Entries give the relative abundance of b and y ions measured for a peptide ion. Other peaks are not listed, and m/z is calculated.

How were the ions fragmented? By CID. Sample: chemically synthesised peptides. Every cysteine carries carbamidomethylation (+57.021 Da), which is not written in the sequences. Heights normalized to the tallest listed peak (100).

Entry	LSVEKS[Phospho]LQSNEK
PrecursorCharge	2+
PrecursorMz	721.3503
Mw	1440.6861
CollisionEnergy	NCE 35
m/z,Abund,Ion
477.230,100.0,y4
664.808,62.0,y11++
557.329,53.0,b5
621.292,51.0,y10++
885.371,37.0,y7
605.289,34.0,y5
965.470,29.0,b8
429.234,28.0,b4
507.237,26.0,y8++
1013.466,16.0,y8
390.198,14.0,y3
276.155,13.0,y2
648.298,11.0,b11++
300.192,7.0,b3
1295.588,7.0,b11
443.189,5.0,y7++
1052.502,5.0,b9
1142.509,5.0,y9
419.210,4.0,b7++
571.758,4.0,y9++
583.776,4.0,b10++
837.412,4.0,b7
1241.577,4.0,y10
362.667,3.0,b6++
1166.545,3.0,b10
483.239,1.0,b8++
//

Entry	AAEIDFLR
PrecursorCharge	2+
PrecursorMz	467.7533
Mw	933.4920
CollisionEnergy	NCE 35
m/z,Abund,Ion
550.298,100.0,y4
663.382,96.0,y5
792.425,77.0,y6
396.716,48.0,y6++
272.124,46.0,b3
385.208,39.0,b4
288.203,30.0,y2
435.271,23.0,y3
143.081,20.0,b2
175.119,14.0,y1
500.235,14.0,b5
432.235,13.0,y7++
760.388,11.0,b7
647.304,6.0,b6
863.462,1.0,y7
//

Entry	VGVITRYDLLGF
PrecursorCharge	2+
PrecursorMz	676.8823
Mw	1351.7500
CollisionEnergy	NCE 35
m/z,Abund,Ion
1017.573,100.0,b9
565.832,92.0,b10++
1130.657,82.0,b10
594.343,62.0,b11++
626.398,49.0,b6
509.290,45.0,b9++
984.515,38.0,y8
904.489,33.0,b8
627.348,28.0,y11++
336.192,25.0,y3
789.462,24.0,b7
564.303,23.0,y5
223.108,22.0,y2
1097.599,22.0,y9
727.366,17.0,y6
883.467,17.0,y7
598.837,13.0,y10++
449.276,12.0,y4
549.303,12.0,y9++
1187.678,12.0,b11
369.250,8.0,b4
452.748,8.0,b8++
256.166,7.0,b3
470.297,7.0,b5
492.761,3.0,y8++
313.703,2.0,b6++
442.237,2.0,y7++
1253.689,1.0,y11
//

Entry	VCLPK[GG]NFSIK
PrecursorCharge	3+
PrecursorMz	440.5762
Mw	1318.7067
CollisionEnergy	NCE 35
m/z,Abund,Ion
530.766,100.0,b8++
474.269,99.0,y7++
610.826,51.0,y9++
260.197,48.0,y2
373.190,48.0,b3
347.229,35.0,y3
608.340,32.0,y5
494.297,29.0,y4
356.694,26.0,b5++
425.743,17.0,y6++
487.250,11.0,b7++
147.113,8.0,y1
413.716,8.0,b6++
470.243,6.0,b4
587.308,4.0,b9++
947.531,4.0,y7
304.674,2.0,y5++
247.652,1.0,y4++
712.381,1.0,b5
850.478,1.0,y6
//

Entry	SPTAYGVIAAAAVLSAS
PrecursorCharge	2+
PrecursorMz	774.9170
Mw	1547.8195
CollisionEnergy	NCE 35
m/z,Abund,Ion
760.420,100.0,y9
1002.525,57.9,b11
676.330,42.1,b7
931.488,42.1,b10
789.414,36.8,b8
1172.631,36.8,b13
547.309,31.6,y6
618.346,31.6,y7
860.451,31.6,b9
873.504,31.6,y10
1073.563,31.6,b12
1285.715,31.6,b14
689.383,26.3,y8
476.271,21.1,y5
377.203,15.8,y4
520.240,15.8,b5
1029.594,15.8,y12
357.177,10.5,b4
1192.657,10.5,y13
286.140,5.3,b3
577.262,5.3,b6
972.572,5.3,y11
1372.747,5.3,b15
//

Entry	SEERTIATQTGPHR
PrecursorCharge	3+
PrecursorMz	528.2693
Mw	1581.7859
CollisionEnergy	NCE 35
m/z,Abund,Ion
567.300,100.0,y5
466.252,95.0,y4
409.231,50.0,y3
787.394,48.0,b7
695.358,35.0,y6
704.844,35.0,b13++
398.707,28.0,y7++
508.754,27.0,b9++
444.725,26.0,b8++
716.357,26.0,b6
559.278,21.0,b10++
888.442,18.0,b8
683.863,17.0,y12++
284.154,14.0,y5++
502.226,12.0,b4
796.406,12.0,y7
175.119,11.0,y1
434.225,11.0,y8++
394.201,10.0,b7++
541.291,10.0,y10++
1016.501,10.0,b9
217.082,8.0,b2
233.630,8.0,y4++
490.767,7.0,y9++
603.273,7.0,b5
867.443,7.0,y8
205.119,6.0,y3++
587.789,6.0,b11++
312.178,5.0,y2
619.342,4.0,y11++
348.183,3.0,y6++
358.682,3.0,b6++
636.315,3.0,b12++
748.384,3.0,y13++
1117.548,3.0,b10
346.124,2.0,b3
1174.570,2.0,b11
302.140,1.0,b5++
//

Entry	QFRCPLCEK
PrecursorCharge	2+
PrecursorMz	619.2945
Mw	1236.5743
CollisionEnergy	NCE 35
m/z,Abund,Ion
546.242,100.0,b8++
1091.476,82.8,b8
802.403,79.7,b6
436.186,68.8,y3
962.455,67.2,y7
592.266,51.6,b4
555.265,45.3,y8++
646.323,43.8,y5
806.354,40.6,y6
1109.523,25.0,y8
481.720,23.4,b7++
276.155,21.9,y2
432.235,18.8,b3
401.705,9.4,b6++
403.680,9.4,y6++
549.270,9.4,y4
275.139,6.2,y4++
345.163,6.2,b5++
689.319,6.2,b5
323.665,3.1,y5++
//

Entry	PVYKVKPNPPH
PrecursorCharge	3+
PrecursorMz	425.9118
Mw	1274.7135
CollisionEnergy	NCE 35
m/z,Abund,Ion
540.303,100.0,y9++
561.278,23.0,y5
156.077,20.0,y1
197.128,17.0,b2
560.829,17.0,b10++
589.838,17.0,y10++
350.182,16.0,y3
458.772,16.0,y8++
281.143,10.0,y5++
394.724,10.0,y7++
360.192,9.0,b3
788.441,8.0,y7
406.755,7.0,b7++
689.373,5.0,y6
358.229,4.0,b6++
488.287,4.0,b4
512.303,4.0,b9++
253.130,3.0,y2
345.190,3.0,y6++
464.225,3.0,y4
587.355,3.0,b5
715.450,1.0,b6
//

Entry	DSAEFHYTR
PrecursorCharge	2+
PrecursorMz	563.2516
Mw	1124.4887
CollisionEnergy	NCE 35
m/z,Abund,Ion
505.738,100.0,y8++
723.357,77.0,y5
576.289,68.0,y4
462.222,57.0,y7++
439.230,52.0,y3
852.400,26.0,y6
687.273,21.0,b6
276.167,14.0,y2
362.182,14.0,y5++
403.146,14.0,b4
426.704,12.0,y6++
850.337,10.0,b7
923.437,9.0,y7
288.648,6.0,y4++
550.214,6.0,b5
175.119,5.0,y1
274.103,5.0,b3
951.384,5.0,b8
203.066,3.0,b2
//

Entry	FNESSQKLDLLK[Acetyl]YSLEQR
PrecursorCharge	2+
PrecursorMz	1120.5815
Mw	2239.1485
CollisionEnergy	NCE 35
m/z,Abund,Ion
795.400,100.0,y6
965.505,100.0,y7
1191.673,99.0,y9
1306.700,99.0,y10
1419.784,84.0,y11
1078.589,73.0,y8
1049.490,64.0,b9
632.336,57.0,y5
925.505,47.0,y15++
1547.879,41.0,y12
1445.763,38.0,b12
934.463,33.0,b8
1275.658,33.0,b11
1608.827,26.0,b13
990.026,23.0,y16++
1162.574,20.0,b10
545.304,11.0,y4
693.284,11.0,b6
821.379,11.0,b7
1047.047,11.0,y17++
1937.985,10.0,b16
1675.938,9.0,y13
838.473,8.0,y13++
881.989,8.0,y14++
432.220,7.0,y3
1762.970,7.0,y14
804.917,6.0,b13++
1033.526,6.0,b17++
1695.859,6.0,b14
1808.943,5.0,b15
391.161,4.0,b3
478.193,4.0,b4
581.791,4.0,b10++
710.396,3.0,y11++
774.443,3.0,y12++
848.433,3.0,b14++
969.496,3.0,b16++
565.225,2.0,b5
596.340,2.0,y9++
1850.002,2.0,y15
638.333,1.0,b11++
//